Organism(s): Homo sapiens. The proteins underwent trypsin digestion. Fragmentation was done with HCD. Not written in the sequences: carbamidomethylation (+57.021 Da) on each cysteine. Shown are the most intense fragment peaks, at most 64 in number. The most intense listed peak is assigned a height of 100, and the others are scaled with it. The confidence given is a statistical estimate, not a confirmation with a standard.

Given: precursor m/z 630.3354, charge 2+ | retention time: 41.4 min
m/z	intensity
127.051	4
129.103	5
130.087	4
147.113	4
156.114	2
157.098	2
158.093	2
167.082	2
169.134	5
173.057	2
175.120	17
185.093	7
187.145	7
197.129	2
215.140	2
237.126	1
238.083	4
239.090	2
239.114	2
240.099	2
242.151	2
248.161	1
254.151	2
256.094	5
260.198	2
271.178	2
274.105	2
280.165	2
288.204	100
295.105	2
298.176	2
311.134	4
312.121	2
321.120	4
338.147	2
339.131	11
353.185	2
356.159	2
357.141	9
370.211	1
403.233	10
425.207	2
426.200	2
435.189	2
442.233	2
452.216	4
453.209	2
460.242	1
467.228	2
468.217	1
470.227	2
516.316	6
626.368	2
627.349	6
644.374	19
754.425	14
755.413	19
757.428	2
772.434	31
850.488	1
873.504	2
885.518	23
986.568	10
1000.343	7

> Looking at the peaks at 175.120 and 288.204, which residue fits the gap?
The distance between the peaks is 113.084, which fits the residue mass of leucine or isoleucine (L/I), 113.084.

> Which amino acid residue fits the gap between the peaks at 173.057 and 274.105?
With a residue mass of 101.048, threonine (T) matches the gap of 101.048.

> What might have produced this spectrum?
#1 GN[Deamidated]TTLQQLDLR [confident]

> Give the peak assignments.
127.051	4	none
129.103	5	none
130.087	4	none
147.113	4	none
156.114	2	none
157.098	2	none
158.093	2	y1-NH3
167.082	2	none
169.134	5	none
173.057	2	b2
175.120	17	y1
185.093	7	none
187.145	7	TL-CO internal
197.129	2	TL-H2O internal
215.140	2	TL internal
237.126	1	none
238.083	4	none
239.090	2	none
239.114	2	none
240.099	2	none
242.151	2	LQ internal
248.161	1	none
254.151	2	none
256.094	5	b3-H2O
260.198	2	none
271.178	2	y2-NH3
274.105	2	b3
280.165	2	none
288.204	100	y2
295.105	2	none
298.176	2	none
311.134	4	none
312.121	2	none
321.120	4	none
338.147	2	none
339.131	11	none
353.185	2	none
356.159	2	none
357.141	9	b4-H2O
370.211	1	LQQ internal
403.233	10	y3
425.207	2	none
426.200	2	none
435.189	2	none
442.233	2	none
452.216	4	none
453.209	2	none
460.242	1	none
467.228	2	none
468.217	1	none
470.227	2	b5-H2O
516.316	6	y4
626.368	2	y5-H2O
627.349	6	y5-NH3
644.374	19	y5
754.425	14	y6-H2O
755.413	19	y6-NH3
757.428	2	none
772.434	31	y6
850.488	1	none
873.504	2	none
885.518	23	y7
986.568	10	y8
1000.343	7	none

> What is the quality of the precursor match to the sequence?
The theoretical value, m/z 630.3331, yields a relative error of +3.6 ppm.

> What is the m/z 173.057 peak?
The annotation at m/z 173.057 is b2, which stands for the first 2 residues (GN), charge 1+.